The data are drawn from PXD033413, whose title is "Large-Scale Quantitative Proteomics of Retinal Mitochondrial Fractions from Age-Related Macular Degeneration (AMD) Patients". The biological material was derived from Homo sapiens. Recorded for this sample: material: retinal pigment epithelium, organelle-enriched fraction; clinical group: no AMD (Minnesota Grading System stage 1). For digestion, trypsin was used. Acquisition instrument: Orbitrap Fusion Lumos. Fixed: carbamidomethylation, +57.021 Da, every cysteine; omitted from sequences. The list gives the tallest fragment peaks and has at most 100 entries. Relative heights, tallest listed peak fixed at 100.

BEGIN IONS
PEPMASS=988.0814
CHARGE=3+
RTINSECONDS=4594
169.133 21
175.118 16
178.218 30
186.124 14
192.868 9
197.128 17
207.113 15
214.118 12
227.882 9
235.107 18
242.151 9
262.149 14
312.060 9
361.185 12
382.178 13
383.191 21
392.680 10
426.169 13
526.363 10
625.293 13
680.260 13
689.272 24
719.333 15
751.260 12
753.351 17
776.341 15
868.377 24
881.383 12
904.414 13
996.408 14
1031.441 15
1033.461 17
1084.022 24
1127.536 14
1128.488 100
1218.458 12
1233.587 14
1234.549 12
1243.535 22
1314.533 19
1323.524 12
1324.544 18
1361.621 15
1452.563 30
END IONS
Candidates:
- AYFAQYHDPDDEPVADPYDQSFESR	confident, 99%
Modifications: none
Molecular formula: C132H176N32O47
Calculated monoisotopic mass: 2961.2366 Da
Precursor error: -4.8 ppm
Share of listed intensity explained: 48%
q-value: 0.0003
Species: Homo sapiens
Termini: one end was not made by the enzyme
Order not shown by the fragments: A1-Y2, A4-H7, P9-D11, P13-D16, S21-E23
Fragment annotation: PV-CO internal = 169.133; y_1 = 175.118; PV internal = 197.128; a_2 = 207.113; b_2 = 235.107; y_2 = 262.149; b_3 = 382.178; PVAD internal = 383.191; y_5 = 625.293; y_6 = 753.351; y_7 = 868.377; b_7 = 881.383; b_8 = 996.408; y_8 = 1031.441; y_9 = 1128.488; b_11 = 1323.524; b_12 = 1452.563